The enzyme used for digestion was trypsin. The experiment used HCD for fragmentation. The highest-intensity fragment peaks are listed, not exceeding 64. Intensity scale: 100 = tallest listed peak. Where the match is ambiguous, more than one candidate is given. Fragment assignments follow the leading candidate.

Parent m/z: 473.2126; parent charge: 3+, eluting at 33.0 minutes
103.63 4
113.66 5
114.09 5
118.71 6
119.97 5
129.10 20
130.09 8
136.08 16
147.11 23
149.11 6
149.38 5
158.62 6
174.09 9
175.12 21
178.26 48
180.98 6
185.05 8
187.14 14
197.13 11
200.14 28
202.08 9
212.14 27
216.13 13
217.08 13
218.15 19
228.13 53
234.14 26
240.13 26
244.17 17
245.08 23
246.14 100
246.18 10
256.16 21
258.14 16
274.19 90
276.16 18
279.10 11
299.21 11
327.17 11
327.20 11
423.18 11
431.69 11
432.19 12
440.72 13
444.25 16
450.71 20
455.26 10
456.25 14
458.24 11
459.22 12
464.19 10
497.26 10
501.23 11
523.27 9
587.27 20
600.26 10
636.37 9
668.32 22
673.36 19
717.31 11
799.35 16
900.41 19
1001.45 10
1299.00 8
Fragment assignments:
y1 +R 175.12
y4 +HNA 497.26
y6 +GN 668.32
y7 +M 799.35
y8 +T 900.41
y8++ 450.71
y9 +T 1001.45
y9++ 501.23
b2 +NS 202.08
y11-NH3++ 600.26
b2-NH3 185.05
a2 174.09
Peptide call: NSNTTTMGNHNAR (confident)
Mods: none
Theoretical neutral mass: 1416.6164 Da
Mass error: -0.3 ppm
Intensity explained: 15%
Bonds covered: 7 of 12
Precursor neutral mass: 1416.616 Da
Order taken from the database: N1-S2, N3-T4, G8-N9, H10-A12